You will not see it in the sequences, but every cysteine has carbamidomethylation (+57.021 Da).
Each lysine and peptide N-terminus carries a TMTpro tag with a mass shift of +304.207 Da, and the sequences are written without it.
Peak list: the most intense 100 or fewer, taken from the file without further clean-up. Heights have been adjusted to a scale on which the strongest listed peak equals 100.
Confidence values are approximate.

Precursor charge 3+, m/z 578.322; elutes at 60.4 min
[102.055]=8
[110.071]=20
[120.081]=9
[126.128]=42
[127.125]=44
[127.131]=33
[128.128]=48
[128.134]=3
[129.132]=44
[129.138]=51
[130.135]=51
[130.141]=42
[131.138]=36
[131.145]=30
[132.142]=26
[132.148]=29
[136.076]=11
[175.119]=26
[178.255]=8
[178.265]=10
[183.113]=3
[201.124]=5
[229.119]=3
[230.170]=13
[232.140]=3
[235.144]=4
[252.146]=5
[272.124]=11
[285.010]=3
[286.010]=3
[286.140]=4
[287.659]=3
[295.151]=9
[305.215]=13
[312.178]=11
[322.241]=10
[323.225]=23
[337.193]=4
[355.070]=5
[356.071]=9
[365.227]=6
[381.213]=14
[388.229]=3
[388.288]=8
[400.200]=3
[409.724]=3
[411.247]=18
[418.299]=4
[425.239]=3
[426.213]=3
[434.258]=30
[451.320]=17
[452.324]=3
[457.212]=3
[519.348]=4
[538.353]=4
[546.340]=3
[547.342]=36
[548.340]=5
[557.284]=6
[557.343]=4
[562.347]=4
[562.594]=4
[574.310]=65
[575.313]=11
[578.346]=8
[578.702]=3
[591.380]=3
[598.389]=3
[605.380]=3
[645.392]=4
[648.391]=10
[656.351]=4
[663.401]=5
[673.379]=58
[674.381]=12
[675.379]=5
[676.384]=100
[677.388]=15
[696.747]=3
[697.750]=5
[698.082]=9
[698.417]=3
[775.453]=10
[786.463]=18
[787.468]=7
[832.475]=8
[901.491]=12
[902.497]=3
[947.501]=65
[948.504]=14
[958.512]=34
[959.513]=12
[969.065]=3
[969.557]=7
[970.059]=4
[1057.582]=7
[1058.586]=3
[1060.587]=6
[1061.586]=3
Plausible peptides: {"ELEVGDIVYVHR": 0.99}
Elemental formula: C72[13C]7H126N18[15N]2O23
Explained intensity: 82%
Bonds covered: 11 of 11
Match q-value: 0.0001
From protein: Chondroitin sulfate proteoglycan 4 (Cspg4, Q8VHY0)
Location: 621-632
Taxon: Mus musculus
Measured neutral mass: 1731.944 Da
Order not fixed by the main ion series: none
Fragment annotation: immonium E (102.055) | immonium H (110.071) | reporter ion (126.128) | reporter ion (127.125) | reporter ion (127.131) | reporter ion (128.128) | reporter ion (128.134) | reporter ion (129.132) | reporter ion (129.138) | reporter ion (130.135) | reporter ion (130.141) | reporter ion (131.138) | reporter ion (131.145) | reporter ion (132.142) | reporter ion (132.148) | immonium Y (136.076) | y1 (175.119) | int(EV-28) (201.124) | int(EV) (229.119) | int(VGD) (272.124) | int(EVG) (286.140) | y4^2 (287.659) | y2-17 (295.151) | intact tag (305.215) | y2 (312.178) | y5^2 (337.193) | int(YVH) (400.200) | y3 (411.247) | b1 (434.258) | a2 (519.348) | b2 (547.342) | b2 isotope (548.340) | y4-17 (557.284) | y4 (574.310) | y4 isotope (575.313) | a3 (648.391) | y5-17 (656.351) | y5 (673.379) | y5 isotope (674.381) | y5 2nd isotope (675.379) | b3 (676.384) | b3 isotope (677.388) | b4 (775.453) | y6 (786.463) | y6 isotope (787.468) | b5 (832.475) | y7 (901.491) | y7 isotope (902.497) | b6 (947.501) | b6 isotope (948.504) | y8 (958.512) | y8 isotope (959.513) | y9 (1057.582) | y9 isotope (1058.586) | b7 (1060.587) | b7 isotope (1061.586)

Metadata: The sample analysed here came from Mus musculus. Sample details: material: heart. The protease here was trypsin. The mass spectrometer used was Orbitrap Fusion Lumos, with HCD as the fragmentation method.